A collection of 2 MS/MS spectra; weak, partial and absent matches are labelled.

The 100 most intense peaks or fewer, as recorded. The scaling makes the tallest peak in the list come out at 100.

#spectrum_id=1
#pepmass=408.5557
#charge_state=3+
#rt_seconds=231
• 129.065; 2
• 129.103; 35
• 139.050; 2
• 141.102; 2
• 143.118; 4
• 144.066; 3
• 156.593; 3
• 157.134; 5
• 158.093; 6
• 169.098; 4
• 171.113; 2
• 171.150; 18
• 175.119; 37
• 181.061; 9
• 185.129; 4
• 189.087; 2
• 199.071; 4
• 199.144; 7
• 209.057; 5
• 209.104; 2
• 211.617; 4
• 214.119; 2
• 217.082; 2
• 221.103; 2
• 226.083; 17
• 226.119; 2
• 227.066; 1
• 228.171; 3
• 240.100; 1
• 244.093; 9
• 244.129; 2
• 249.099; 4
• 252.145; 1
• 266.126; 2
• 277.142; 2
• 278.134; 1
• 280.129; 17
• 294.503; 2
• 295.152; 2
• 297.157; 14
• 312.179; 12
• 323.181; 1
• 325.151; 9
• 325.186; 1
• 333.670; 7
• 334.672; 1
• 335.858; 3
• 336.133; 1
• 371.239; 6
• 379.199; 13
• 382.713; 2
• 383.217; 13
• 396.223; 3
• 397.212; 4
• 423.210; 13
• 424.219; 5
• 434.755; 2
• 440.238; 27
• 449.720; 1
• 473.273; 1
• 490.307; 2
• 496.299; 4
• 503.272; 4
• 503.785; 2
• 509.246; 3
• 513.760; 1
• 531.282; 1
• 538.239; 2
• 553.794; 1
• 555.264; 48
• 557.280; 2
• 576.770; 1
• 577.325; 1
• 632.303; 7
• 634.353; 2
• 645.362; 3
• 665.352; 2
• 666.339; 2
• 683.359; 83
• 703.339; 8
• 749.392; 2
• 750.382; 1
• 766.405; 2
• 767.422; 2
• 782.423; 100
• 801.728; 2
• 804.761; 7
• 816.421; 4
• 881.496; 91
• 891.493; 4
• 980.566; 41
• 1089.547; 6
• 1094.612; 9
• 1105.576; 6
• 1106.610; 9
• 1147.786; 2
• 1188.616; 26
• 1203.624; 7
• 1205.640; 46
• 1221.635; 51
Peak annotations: y1+ at 175.119, y2+ at 312.179, y2++ at 156.593, y3+ at 440.238, y4+ at 555.264, y4++ at 278.134, y5+ at 683.359, y6+ at 782.423, y7+ at 881.496, y7+++ at 294.503, y8+ at 980.566, y9+ at 1094.612, b2+ at 244.093, y1-NH3+ at 158.093, y2-NH3+ at 295.152, y3-NH3+ at 423.210, y4-NH3+ at 538.239, y5-H2O+ at 665.352, y5-NH3+ at 666.339, y5-NH3++ at 333.670, y6-H2O++ at 382.713, b2-H2O+ at 226.083, b2-NH3+ at 227.066, b3-H2O+ at 325.151, b4-H2O+ at 424.219, b7-H2O+ at 766.405, internal-VV-CO at 171.150, internal-VV at 199.144, internal-NV at 214.119, internal-VK at 228.171, internal-KD at 244.129, internal-QH at 266.126, internal-KDQH at 509.246
First choice: ENVVVKDQHR (99%)
PTMs: none | Elemental formula: C51H86N18O17 | Precursor mass error: +2.8 ppm | Matched intensity: 59%

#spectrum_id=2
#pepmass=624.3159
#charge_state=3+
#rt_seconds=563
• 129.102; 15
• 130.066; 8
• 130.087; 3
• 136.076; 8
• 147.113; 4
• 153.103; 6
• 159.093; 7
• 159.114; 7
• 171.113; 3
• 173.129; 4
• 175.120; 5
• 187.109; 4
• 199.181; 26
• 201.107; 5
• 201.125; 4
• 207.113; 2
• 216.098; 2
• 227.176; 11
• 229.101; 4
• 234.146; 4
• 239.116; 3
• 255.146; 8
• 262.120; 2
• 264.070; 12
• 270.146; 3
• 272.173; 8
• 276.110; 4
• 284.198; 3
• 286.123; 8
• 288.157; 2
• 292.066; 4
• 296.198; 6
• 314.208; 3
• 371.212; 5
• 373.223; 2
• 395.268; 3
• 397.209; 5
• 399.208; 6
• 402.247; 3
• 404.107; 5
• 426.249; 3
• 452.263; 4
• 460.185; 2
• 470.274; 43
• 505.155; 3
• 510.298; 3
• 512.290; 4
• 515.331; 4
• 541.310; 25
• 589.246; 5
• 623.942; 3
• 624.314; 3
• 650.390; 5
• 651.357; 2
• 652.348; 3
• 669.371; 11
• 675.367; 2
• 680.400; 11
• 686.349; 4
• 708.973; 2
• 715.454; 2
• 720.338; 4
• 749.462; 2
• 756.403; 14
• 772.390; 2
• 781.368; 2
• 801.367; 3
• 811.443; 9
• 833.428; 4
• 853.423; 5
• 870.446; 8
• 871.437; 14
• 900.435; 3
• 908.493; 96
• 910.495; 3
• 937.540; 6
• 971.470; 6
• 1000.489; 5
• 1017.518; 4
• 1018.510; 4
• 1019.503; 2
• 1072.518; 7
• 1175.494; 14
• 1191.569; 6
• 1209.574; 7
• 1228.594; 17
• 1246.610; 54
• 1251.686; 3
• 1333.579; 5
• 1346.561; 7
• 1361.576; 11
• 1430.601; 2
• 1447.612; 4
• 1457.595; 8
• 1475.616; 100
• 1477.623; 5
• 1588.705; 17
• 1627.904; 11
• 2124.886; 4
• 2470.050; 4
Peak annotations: y1+ at 175.120, y2+ at 272.173, y3+ at 373.223, y4+ at 470.274, y5+ at 541.310, y6+ at 669.371, y7+ at 756.403, y8+ at 870.446, y9+ at 1017.518, b2+ at 227.176, b3+ at 314.208, y2-NH3+ at 255.146, y4-H2O+ at 452.263, y6-H2O+ at 651.357, y6-NH3+ at 652.348, y8-NH3+ at 853.423, y9-NH3+ at 1000.489, b3-H2O+ at 296.198, b4-H2O+ at 395.268, b8-H2O+ at 833.428, a2+ at 199.181, internal-APT at 270.146, internal-SVT at 288.157
First choice: IISVTCSFFNSQAPTPR as its M+3 isotope (60%) or IISVTCSFFN[Deamidated]SQAPTPR as its M+2 isotope (30%)
The 1 Da shift has two readings: isotope or deamidation.

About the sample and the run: Proteins were cut into peptides with trypsin. Spectra were acquired on Q Exactive.